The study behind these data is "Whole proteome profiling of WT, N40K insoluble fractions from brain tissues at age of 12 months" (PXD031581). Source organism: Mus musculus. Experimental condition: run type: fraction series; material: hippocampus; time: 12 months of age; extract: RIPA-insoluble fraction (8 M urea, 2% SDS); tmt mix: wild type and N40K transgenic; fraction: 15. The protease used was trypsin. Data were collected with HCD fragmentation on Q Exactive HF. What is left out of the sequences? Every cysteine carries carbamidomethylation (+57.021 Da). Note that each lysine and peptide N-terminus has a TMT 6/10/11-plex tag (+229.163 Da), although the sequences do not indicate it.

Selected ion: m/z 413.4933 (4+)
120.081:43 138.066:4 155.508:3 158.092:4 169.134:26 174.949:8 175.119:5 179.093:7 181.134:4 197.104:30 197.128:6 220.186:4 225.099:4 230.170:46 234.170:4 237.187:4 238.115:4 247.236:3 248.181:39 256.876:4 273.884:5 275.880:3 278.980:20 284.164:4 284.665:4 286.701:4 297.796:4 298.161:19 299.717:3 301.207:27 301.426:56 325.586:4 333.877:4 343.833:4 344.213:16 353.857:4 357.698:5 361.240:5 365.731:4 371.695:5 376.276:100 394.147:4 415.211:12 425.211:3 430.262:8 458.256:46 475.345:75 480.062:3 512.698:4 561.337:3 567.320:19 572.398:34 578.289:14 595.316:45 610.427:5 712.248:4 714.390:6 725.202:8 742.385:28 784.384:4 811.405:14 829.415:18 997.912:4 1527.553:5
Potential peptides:
* NNHFSHLPVK [high]
Calculated mass: 1649.9408 Da; Precursor mass error: +2.0 ppm; Protein: SLIT and NTRK-like protein 2 (Slitrk2, Q810C0); Location: 504-513; Species: Mus musculus; Observed mass: 1649.944 Da
Matched peaks: 120.081 Imm-F | 169.134 int PV-CO | 197.104 int SH-CO | 197.128 int PV | 225.099 int SH | 230.170 whole tag | 286.701 y3 2+ | 298.161 b3 2+ | 344.213 b1 | 371.695 b4 2+ | 376.276 y1 | 415.211 b5 2+ | 430.262 a2 | 458.256 b2 | 475.345 y2 | 567.320 a3 | 572.398 y3 | 578.289 b3-NH3 | 595.316 b3 | 714.390 a4 | 742.385 b4 | 811.405 b5-H2O | 829.415 b5